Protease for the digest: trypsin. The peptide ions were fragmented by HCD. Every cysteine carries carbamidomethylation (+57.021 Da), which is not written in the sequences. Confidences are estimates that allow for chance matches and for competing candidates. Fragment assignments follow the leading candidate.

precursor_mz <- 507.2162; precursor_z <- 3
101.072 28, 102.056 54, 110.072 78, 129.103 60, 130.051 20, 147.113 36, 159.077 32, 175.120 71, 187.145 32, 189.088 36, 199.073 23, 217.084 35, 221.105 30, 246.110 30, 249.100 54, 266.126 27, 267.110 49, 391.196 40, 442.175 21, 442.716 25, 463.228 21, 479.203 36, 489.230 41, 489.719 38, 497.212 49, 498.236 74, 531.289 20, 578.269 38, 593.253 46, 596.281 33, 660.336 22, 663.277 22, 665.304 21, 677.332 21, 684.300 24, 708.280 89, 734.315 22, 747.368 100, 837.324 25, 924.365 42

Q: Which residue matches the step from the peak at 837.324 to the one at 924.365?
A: The match is serine (S): gap 87.041, residue mass 87.032.

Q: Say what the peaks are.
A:
- Q immonium, 101.072
- E immonium, 102.056
- H immonium, 110.072
- y1, 175.120
- int. SQ(deam)-CO, 189.088
- int. SQ(deam)-H2O, 199.073
- int. SQ(deam), 217.084
- b2-NH3, 249.100
- b2, 266.126
- y3, 391.196
- b5-H2O, 479.203
- b5, 497.212
- b6-H2O, 578.269
- y5, 593.253
- b6, 596.281
- b7-H2O, 665.304
- y6, 708.280
- y7, 837.324
- y8, 924.365

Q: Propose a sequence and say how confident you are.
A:
- HQGSSVSQ(deam)DSDSER (0.99)

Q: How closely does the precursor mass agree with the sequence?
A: m/z (calc) = 507.2134; error = +5.6 ppm.

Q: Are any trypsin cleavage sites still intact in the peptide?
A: Zero.